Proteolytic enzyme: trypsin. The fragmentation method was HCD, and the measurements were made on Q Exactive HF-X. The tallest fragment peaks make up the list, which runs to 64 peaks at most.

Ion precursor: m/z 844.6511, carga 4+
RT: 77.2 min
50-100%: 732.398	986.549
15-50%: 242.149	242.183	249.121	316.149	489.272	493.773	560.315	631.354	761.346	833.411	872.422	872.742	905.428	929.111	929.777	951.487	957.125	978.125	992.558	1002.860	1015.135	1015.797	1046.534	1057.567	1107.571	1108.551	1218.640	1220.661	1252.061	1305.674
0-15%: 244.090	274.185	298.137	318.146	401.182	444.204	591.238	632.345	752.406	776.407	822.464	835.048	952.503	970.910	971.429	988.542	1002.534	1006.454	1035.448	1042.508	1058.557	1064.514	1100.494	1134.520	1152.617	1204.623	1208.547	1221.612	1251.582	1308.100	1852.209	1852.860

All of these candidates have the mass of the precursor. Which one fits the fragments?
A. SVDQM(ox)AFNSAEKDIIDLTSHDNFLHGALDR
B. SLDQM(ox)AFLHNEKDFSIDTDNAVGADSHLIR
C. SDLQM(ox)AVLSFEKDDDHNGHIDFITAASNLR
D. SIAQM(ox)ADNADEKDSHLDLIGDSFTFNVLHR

The answer is C, SDLQM(ox)AVLSFEKDDDHNGHIDFITAASNLR.

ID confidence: 0.99
Peak assignments: y7 732.398, y6 631.354, y5 560.315, LQ internal 242.149, y10 1107.571, y9 992.558, y23³⁺ 872.422, b3 316.149, y26³⁺ 978.125, y11 1220.661, b10 1108.551, y4 489.272, y25³⁺ 929.111, b7 761.346, y15²⁺ 833.411, y24³⁺ 905.428, b4 444.204, y22²⁺ 1251.582, M(ox)AV internal 318.146, b5 591.238, b3-H2O 298.137, y20²⁺ 1134.520